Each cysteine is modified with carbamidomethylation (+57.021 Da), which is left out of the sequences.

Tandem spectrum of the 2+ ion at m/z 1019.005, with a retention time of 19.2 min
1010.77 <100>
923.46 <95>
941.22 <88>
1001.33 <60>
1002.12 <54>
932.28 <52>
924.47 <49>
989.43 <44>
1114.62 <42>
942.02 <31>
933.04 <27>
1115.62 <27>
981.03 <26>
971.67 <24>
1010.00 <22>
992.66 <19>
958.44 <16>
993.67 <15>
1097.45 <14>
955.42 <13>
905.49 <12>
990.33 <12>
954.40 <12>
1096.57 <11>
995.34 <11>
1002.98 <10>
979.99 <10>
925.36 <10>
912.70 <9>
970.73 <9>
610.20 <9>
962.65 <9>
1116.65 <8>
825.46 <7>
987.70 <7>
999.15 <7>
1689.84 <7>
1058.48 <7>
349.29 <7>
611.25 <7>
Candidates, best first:
1) GRPQGPSQDSSRQPQAGQR: 90%
Formula: C80H133N33O30 | Monoisotopic mass: 2035.9896 Da | Cleavages seen: 4 of 18 | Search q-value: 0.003 | Order not shown by the fragments: G1-R2, P3-D9, R12-Q18
Peak annotations: 923.46 is b9, 932.28 is b18^2, 924.47 is b9+i, 1114.62 is y10, 1115.62 is y10+i, 1010.00 is precursor-H2O^2, 992.66 is b10-H2O, 993.67 is b10-H2O+i, 1097.45 is b11, 905.49 is b9-H2O, 1096.57 is y10-H2O, 912.70 is y17^2

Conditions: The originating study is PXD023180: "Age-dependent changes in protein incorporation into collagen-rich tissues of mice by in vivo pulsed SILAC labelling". The specimen is from Mus musculus. The enzyme used for digestion was trypsin. Fragmentation: CID. Fragment m/z values are accurate only to about 0.5.